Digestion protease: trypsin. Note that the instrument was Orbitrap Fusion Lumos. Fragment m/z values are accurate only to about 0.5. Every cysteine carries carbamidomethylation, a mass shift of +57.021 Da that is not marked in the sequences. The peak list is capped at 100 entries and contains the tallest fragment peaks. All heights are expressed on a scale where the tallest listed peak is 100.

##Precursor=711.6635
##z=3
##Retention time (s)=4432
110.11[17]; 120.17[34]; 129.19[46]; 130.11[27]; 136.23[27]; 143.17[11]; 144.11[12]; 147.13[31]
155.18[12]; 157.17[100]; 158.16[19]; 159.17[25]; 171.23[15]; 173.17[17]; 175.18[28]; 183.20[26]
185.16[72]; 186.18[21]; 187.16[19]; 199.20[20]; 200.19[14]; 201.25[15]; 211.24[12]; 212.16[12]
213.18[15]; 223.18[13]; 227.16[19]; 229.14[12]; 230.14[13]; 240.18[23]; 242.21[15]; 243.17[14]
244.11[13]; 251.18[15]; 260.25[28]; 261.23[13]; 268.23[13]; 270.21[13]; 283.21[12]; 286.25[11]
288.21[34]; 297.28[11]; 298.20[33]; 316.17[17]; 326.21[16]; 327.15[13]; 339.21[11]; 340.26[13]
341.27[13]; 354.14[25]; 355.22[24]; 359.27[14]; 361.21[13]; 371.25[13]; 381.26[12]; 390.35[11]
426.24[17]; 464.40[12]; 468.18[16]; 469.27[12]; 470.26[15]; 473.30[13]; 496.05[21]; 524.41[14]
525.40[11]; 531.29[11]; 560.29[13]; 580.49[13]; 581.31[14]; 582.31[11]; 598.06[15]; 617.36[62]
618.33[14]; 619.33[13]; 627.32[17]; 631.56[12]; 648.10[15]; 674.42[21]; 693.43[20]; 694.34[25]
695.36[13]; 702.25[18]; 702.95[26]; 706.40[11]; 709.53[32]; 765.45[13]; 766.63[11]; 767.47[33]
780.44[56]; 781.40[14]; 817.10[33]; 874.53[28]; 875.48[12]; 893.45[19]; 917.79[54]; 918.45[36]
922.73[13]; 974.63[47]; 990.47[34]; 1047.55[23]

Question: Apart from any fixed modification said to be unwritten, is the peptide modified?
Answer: No.

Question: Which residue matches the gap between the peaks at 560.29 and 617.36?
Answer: The gap is 57.07, which matches glycine (G), residue mass 57.02.

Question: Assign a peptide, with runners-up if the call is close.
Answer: EWQDENGNLGPLYGAQWR, firm

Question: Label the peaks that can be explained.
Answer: 157.17: y1-H2O; 617.36: y5; 780.44: y6; 288.21: a2; 990.47: y8; 298.20: b2-H2O; 175.18: y1; 136.23: immonium Y; 159.17: immonium W; 1047.55: y9; 893.45: y7; 426.24: b3-H2O; 316.17: b2; 618.33: y5 isotope; 524.41: y9 2+; 781.40: y6 isotope; 560.29: y4; 361.21: y2